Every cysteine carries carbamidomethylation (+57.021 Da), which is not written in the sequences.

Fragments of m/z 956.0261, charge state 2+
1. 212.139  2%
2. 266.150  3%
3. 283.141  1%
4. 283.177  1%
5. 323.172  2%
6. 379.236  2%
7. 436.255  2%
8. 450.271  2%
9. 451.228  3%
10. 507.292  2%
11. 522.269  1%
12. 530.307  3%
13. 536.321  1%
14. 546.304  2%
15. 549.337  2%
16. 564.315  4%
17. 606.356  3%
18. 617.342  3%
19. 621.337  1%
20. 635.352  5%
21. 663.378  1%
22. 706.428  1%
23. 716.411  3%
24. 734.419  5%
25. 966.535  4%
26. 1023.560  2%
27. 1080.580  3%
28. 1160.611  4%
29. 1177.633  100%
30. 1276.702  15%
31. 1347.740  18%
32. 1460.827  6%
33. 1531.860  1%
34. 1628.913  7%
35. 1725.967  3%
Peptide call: GAGPPALAVPGGPPLEGGAGLR (0.99)
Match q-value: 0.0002 | Neutral mass: 1910.038 Da | Order not shown by the fragments: G1-G3, P13-E16, G17-R22
Identified fragments: {"y13+": 1177.63, "y15+": 1347.74, "y14+": 1276.70, "y18+": 1628.91, "y16+": 1460.83, "b8+": 635.35, "b9+": 734.42, "y10+": 966.54, "y13-NH3+": 1160.61, "b7+": 564.32, "b6+": 451.23, "y6+": 530.31, "y12+": 1080.58, "y19+": 1725.97, "b9-H2O+": 716.41, "internal PPA": 266.15, "b8-H2O+": 617.34, "internal AGPP": 323.17, "internal PPAL": 379.24, "internal PPALA": 450.27, "internal PPALAV": 549.34, "y11+": 1023.56, "b7-H2O+": 546.30, "a9+": 706.43, "y17+": 1531.86, "a7+": 536.32, "b4+": 283.14}

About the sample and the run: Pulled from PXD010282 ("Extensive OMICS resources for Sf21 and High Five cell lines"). Organisms in this study: Spodoptera frugiperda and Trichoplusia ni. Recorded for this sample: strain: High Five; material: cells; extract: tryptic peptides, high pH reversed-phase prefractionated; method: MaxQuant Andromeda peak list, HCD FTMS. enzyme=trypsin. Peaks come from MaxQuant's processed lists, in which most multiply charged fragments are given as 1+.